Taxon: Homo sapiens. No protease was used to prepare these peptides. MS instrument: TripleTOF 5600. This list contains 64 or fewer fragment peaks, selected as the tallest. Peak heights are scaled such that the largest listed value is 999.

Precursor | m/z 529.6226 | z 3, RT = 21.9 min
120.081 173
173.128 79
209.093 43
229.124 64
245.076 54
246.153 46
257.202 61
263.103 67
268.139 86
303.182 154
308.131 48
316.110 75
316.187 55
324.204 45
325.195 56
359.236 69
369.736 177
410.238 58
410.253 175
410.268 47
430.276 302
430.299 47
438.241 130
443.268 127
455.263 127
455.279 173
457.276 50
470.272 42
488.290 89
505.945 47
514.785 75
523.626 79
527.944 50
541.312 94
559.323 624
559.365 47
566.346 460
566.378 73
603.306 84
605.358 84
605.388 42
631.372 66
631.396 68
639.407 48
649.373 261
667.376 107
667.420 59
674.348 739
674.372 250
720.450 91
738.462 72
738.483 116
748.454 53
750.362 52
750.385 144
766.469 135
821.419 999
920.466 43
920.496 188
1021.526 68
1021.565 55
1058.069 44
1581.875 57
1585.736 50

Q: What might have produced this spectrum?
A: (pyro)-QRGLKTVFDEAIRA
Certainty: fairly high, 90%

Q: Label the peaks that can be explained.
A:
y2 246.15
y3 359.24
y4 430.28
y5 559.32
y6 674.35
y7 821.42
y8 920.50
y9 1021.53
b2 268.14
b4 438.24
b5 566.35
b6 667.38
b7 766.47
b8²⁺ 457.28
b9²⁺ 514.79
y2-NH3 229.12
y5-H2O 541.31
b3-NH3 308.13
b6-H2O 649.37
b6-H2O²⁺ 325.20
b7-H2O 748.45
a4 410.25
a7 738.46
parent-H2O³⁺ 523.63
internal DE 245.08
internal FD 263.10
internal DEA 316.11
internal EAIR 470.27
imm(F) 120.08